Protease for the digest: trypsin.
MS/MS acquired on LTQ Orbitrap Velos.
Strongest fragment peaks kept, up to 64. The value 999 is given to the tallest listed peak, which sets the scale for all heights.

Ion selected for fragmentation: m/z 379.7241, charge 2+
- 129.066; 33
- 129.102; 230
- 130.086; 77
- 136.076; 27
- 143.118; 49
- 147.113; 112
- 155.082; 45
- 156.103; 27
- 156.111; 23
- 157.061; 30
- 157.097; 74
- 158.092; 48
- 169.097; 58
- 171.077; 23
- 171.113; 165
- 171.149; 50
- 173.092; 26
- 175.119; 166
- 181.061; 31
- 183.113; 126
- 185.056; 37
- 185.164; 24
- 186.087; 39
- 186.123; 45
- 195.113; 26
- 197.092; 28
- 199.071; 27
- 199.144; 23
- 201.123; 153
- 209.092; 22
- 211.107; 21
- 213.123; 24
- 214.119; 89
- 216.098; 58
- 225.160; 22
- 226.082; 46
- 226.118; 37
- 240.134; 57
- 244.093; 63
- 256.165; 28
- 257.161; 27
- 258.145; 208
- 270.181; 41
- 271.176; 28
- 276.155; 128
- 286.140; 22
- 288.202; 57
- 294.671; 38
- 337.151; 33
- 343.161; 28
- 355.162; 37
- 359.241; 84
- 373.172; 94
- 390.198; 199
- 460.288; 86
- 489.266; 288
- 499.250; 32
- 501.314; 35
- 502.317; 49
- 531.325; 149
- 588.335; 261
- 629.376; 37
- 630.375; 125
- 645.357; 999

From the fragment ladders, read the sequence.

For the precursor at m/z 379.7241 in charge state 2+, the neutral mass is 757.434 Da.

Start at 19.018 (water plus a proton) and follow the y series from the C-terminus:
y1 147.113: +128.095 = K
y2 276.155: +129.042 = E
y3 390.198: +114.043 = N
y4 489.266: +99.068 = V
y5 588.335: +99.069 = V
y6 645.357: +57.022 = G
MH+ exceeds the last y ion by 113.08, corresponding to L/I

b series read N-terminus first; origin at a proton (1.007):
b2 171.113: +170.106 = a gap (could be A + V, or G + L/I, in either order)
b3 270.181: +99.068 = V

Assigned peptide LGVVNEK, theoretical mass 757.433 Da. Telling L from I takes more than these masses.

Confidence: high
Peaks accounted for:
- 129.102: y1-H2O
- 130.086: y1-NH3
- 143.118: a2
- 147.113: y1
- 157.097: GV internal
- 171.113: b2
- 171.149: VV-CO internal
- 186.123: VN-CO internal
- 199.144: VV internal
- 214.119: VN internal
- 216.098: NE-CO internal
- 226.082: NE-H2O internal
- 244.093: NE internal
- 256.165: GVV internal
- 258.145: y2-H2O
- 270.181: b3
- 276.155: y2
- 294.671: y5++
- 343.161: VNE internal
- 373.172: y3-NH3
- 390.198: y3
- 489.266: y4
- 588.335: y5
- 645.357: y6